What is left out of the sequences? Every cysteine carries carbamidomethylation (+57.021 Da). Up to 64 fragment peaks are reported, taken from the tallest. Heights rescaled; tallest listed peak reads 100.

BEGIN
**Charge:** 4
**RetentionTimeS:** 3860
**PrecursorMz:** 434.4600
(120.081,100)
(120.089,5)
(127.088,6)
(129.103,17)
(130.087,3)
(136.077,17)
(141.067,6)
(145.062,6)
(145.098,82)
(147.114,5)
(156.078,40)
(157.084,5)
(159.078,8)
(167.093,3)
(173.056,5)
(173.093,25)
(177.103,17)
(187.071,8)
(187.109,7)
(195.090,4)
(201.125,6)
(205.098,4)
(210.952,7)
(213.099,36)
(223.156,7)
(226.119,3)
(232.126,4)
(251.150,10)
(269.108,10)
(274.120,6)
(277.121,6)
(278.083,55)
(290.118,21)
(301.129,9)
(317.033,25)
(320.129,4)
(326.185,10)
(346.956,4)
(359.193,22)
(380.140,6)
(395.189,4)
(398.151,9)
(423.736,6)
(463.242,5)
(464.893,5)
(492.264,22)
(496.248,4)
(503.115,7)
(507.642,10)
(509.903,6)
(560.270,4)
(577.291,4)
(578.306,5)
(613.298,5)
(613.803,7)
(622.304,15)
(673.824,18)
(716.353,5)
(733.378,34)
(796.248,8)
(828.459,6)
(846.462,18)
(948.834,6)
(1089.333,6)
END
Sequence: TADGFEMHIGVNHLGH - near certain
PTMs: none
Molecular formula: C75H111N23O23S
Theoretical neutral mass: 1733.7944 Da
Precursor mass error: +9.5 ppm
Neutral mass: 1733.811 Da
Residues whose order the peaks leave open: T1-A2, D3-F5, E6-M7, G10-V11
Peak labels:
- F immonium, 120.081
- a2, 145.098
- y1, 156.078
- y2, 213.099
- y7, 733.378
- b2, 173.093
- y9^2+, 492.264
- y8, 846.462
- int GF-28, 177.103
- y11^2+, 622.304
- int HI, 251.150
- int MH, 269.108
- y3, 326.185
- int EMH, 398.151
- int AD-28, 159.078
- int AD, 187.071
- int HI-28, 223.156
- y11-18^2+ isotope, 613.803
- int DG-28, 145.062
- y8^2+, 423.736
- int EMH-18, 380.140
- int FE, 277.121
- y7-17, 716.353
- y4, 463.242
- y11-18^2+, 613.298
- int DG, 173.056
- int GF, 205.098
- y2-18, 195.090
- y5, 577.291
- y4^2+, 232.126

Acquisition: Sample: Homo sapiens. HEK cells SILAC-labelled and pulsed with azidohomoalanine; newly synthesized proteins enriched by click chemistry (BONCAT) or whole lysate used; tryptic peptides fractionated by HILIC; LC-MS/MS on Q Exactive. Sample conditions: material: cultured cells; fraction: HILIC fraction 10. How were the ions fragmented? By HCD.